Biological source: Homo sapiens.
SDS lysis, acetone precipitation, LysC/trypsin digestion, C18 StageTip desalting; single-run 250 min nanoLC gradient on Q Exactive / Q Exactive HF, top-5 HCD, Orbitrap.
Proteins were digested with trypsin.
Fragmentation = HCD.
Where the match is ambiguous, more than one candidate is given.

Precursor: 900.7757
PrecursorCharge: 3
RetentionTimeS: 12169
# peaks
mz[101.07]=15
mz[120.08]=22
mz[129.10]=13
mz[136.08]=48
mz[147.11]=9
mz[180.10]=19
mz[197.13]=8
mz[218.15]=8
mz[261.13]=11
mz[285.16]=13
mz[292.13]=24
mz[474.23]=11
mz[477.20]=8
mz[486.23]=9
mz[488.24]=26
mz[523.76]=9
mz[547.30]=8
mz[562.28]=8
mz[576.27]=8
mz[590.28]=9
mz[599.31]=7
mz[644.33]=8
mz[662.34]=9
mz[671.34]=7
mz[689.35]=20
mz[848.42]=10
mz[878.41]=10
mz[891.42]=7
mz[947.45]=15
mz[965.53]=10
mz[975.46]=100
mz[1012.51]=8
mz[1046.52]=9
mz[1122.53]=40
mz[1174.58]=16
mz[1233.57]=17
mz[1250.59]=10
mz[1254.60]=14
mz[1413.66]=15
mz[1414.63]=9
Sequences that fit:
1) LM(+15.99)SELVSNGVQIYQFPTDDDTIAK, probability 99%
Formula: C118H186N28O42S
Cleavages seen: 15 of 23
Source protein: Septin-10 (SEPTIN10, Q9P0V9)
Location: 225-248
Taxon: Homo sapiens
Stretches of unproven order: L1-M2, S3-E4, S7-G9, T17-D18, D19-I22
Fragment assignments: [(975.46, "y9"), (136.08, "Imm-Y"), (1122.53, "y10"), (488.24, "y9(2+)"), (292.13, "int(YQ)"), (120.08, "Imm-F"), (689.35, "b6"), (1233.57, "y11-17"), (1174.58, "b11"), (947.45, "b9"), (1413.66, "y12"), (101.07, "Imm-Q"), (285.16, "int(GVQ)"), (129.10, "y1-18"), (261.13, "b2"), (1250.59, "y11"), (878.41, "y8"), (662.34, "y6"), (590.28, "b5"), (147.11, "y1"), (1046.52, "b10"), (477.20, "b4"), (644.33, "y6-18"), (197.13, "b2-64"), (218.15, "y2"), (671.34, "b6-18")]